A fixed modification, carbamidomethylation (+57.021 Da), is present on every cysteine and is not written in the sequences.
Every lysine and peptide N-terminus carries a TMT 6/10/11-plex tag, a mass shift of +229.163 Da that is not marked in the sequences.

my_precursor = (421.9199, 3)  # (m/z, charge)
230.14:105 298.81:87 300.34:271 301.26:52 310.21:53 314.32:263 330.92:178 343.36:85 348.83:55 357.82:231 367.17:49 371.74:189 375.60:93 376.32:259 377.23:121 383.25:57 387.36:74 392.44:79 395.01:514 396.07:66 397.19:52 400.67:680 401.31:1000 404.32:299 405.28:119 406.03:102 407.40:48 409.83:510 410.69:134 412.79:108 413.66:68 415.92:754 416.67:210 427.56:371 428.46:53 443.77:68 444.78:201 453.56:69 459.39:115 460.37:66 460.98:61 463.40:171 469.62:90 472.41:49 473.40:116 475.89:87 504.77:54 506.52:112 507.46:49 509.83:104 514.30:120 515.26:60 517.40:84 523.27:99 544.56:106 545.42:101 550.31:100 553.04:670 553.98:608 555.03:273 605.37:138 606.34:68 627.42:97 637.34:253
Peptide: HFISSSK
Certainty: 0.99
Chemical formula: C52[13C]8H96N12[15N]2O15
Intensity explained: 30%
Bonds covered: 6 of 6
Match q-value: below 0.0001
Protein: Sentrin-specific protease 5 (SENP5, Q96HI0)
Residues: 103-109
Taxon: Homo sapiens
Marked peaks:
230.14:105(unassigned) 298.81:87(unassigned) 300.34:271(unassigned) 301.26:52(unassigned) 310.21:53(unassigned) 314.32:263(b3 2+) 330.92:178(unassigned) 343.36:85(unassigned) 348.83:55(unassigned) 357.82:231(b4 2+) 367.17:49(b1) 371.74:189(unassigned) 375.60:93(unassigned) 376.32:259(y1) 377.23:121(unassigned) 383.25:57(unassigned) 387.36:74(unassigned) 392.44:79(unassigned) 395.01:514(unassigned) 396.07:66(unassigned) 397.19:52(unassigned) 400.67:680(unassigned) 401.31:1000(b5 2+) 404.32:299(unassigned) 405.28:119(unassigned) 406.03:102(unassigned) 407.40:48(unassigned) 409.83:510(unassigned) 410.69:134(unassigned) 412.79:108(unassigned) 413.66:68(unassigned) 415.92:754(precursor-H2O 3+) 416.67:210(unassigned) 427.56:371(unassigned) 428.46:53(unassigned) 443.77:68(unassigned) 444.78:201(b6 2+) 453.56:69(unassigned) 459.39:115(unassigned) 460.37:66(unassigned) 460.98:61(unassigned) 463.40:171(y2) 469.62:90(unassigned) 472.41:49(unassigned) 473.40:116(unassigned) 475.89:87(unassigned) 504.77:54(unassigned) 506.52:112(unassigned) 507.46:49(unassigned) 509.83:104(unassigned) 514.30:120(b2) 515.26:60(unassigned) 517.40:84(unassigned) 523.27:99(unassigned) 544.56:106(unassigned) 545.42:101(unassigned) 550.31:100(y3) 553.04:670(unassigned) 553.98:608(unassigned) 555.03:273(unassigned) 605.37:138(unassigned) 606.34:68(unassigned) 627.42:97(b3) 637.34:253(y4)

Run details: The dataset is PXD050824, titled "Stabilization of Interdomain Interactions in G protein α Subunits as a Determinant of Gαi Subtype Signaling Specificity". The sample under study is from Homo sapiens. Proximity-labeling proteomics compared the interaction partners of the closely related G protein subunits Gαi1 and Gαi2 to explain why Gαi1 engages targets such as PDZ-RhoGEF more strongly. Labeled proteins were digested on bead, multiplexed with TMT 11-plex and fractionated, so each run mixes all conditions. Proteins were proteolysed with trypsin. Run on Orbitrap Fusion, fragmented with CID. Low-resolution MS/MS; allow 0.5 m/z on fragment masses.